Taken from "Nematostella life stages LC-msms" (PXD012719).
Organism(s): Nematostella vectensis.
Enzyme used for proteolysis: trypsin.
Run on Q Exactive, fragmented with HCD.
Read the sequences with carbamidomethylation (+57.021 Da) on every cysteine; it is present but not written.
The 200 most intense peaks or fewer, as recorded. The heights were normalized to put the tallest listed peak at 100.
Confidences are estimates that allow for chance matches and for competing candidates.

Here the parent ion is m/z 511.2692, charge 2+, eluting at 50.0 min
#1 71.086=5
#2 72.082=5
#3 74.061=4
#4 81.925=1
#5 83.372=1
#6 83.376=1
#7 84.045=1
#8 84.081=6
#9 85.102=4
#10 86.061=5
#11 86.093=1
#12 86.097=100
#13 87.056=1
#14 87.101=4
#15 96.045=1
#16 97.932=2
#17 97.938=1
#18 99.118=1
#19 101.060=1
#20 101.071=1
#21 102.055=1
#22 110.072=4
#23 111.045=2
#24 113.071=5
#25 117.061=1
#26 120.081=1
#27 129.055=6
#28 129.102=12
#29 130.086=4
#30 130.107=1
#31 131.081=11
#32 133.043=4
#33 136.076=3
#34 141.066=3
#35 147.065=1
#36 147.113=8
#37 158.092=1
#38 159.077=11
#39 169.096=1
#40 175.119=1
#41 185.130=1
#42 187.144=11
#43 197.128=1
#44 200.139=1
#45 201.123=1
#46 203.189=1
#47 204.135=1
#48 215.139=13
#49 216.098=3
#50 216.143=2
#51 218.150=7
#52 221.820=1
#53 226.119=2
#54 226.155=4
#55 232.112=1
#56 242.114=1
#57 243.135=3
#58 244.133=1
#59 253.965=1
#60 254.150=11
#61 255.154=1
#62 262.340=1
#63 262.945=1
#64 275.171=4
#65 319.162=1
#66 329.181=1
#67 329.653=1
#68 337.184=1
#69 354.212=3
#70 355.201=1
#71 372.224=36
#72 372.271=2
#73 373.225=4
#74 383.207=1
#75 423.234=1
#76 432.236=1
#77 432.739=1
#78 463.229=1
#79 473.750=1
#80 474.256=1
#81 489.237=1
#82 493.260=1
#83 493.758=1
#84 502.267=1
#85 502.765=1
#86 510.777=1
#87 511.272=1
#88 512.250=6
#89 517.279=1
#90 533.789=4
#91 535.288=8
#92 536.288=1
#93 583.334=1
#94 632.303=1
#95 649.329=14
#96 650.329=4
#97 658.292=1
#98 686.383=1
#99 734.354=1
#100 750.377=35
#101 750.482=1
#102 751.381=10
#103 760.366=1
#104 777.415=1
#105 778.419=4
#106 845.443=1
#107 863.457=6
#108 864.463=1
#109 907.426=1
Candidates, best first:
* GTITNYPGAK: 99%
Mods: none | Mass error: -0.2 ppm | Explained intensity: 77% | Backbone bonds with an ion: 8 of 9 | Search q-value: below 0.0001 | Source protein: Glutamate dehydrogenase (NEMVEDRAFT_v1g243194, A7S6F3) | Precursor neutral mass: 1020.524 Da | Order not shown by the fragments: G1-T2
Fragment assignments: Imm-T (74.061); Imm-K-NH3 (84.081); Imm-L/I (86.097); Imm-N (87.056); Imm-L/I isotope (87.101); y1-H2O (129.102); y1-NH3 (130.086); y1-H2O isotope (130.107); a2 (131.081); Imm-Y (136.076); b2-H2O (141.066); y1 (147.113); b2 (159.077); TI-CO internal (187.144); TI-H2O internal (197.128); y2-H2O (200.139); y2-NH3 (201.123); TI internal (215.139); TN internal (216.098); TI internal isotope (216.143); y2 (218.150); PGA internal (226.119); b3-H2O (254.150); b3-H2O isotope (255.154); y3 (275.171); ITN internal (329.181); y4-H2O (354.212); b4-H2O (355.201); y4 (372.224); y4 isotope (373.225); y8-H2O++ (423.234); y8++ (432.236); y8++ isotope (432.739); y9-H2O++ (473.750); p-H2O++ (502.267); p-H2O++ isotope (502.765); p++ (511.272); y5 (535.288); y5 isotope (536.288); b6-H2O (632.303); y6 (649.329); y6 isotope (650.329); y7 (750.377); y7 isotope (751.381); y8 (863.457); y8 isotope (864.463)